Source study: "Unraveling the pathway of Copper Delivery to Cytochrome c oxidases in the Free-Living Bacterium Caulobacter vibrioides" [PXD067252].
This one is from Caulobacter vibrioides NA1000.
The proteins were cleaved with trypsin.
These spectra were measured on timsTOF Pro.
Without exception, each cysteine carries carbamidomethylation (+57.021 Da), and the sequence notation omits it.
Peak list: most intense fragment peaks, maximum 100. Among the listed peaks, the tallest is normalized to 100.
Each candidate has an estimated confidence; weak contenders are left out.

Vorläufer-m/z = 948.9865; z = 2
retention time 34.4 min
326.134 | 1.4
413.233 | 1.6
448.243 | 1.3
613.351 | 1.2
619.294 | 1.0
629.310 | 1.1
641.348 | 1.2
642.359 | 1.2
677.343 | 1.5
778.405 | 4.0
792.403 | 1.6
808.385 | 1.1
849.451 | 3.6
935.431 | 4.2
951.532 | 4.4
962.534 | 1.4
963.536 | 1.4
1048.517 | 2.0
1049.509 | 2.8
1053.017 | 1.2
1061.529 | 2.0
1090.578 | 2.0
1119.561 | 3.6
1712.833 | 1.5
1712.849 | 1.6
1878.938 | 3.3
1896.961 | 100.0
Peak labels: 619.294 (y5); 935.431 (y8); 1048.517 (y9); 1119.561 (y10); 792.403 (y14++); 1712.833 (y15); 413.233 (b4); 641.348 (b6); 778.405 (b7); 849.451 (b8); 962.534 (b9); 1090.578 (b10); 613.351 (a6); 1896.961 (prec); 963.536 (b9 iso1)
ID: LAEVDLHAIQTSGNCIR
Posterior probability: 0.99
Elemental formula: C79H133N25O27S; Calculated monoisotopic mass: 1895.9523 Da; Error: +3.2 ppm; Intensity explained: 85%; Bonds covered: 9 of 16; Source protein: Sulfite reductase, beta subunit (cysI, A0A0H3C5T3); Location: 108-124; Order not fixed by the main ion series: L1-A2, D5-L6, T11-S12, G13-R17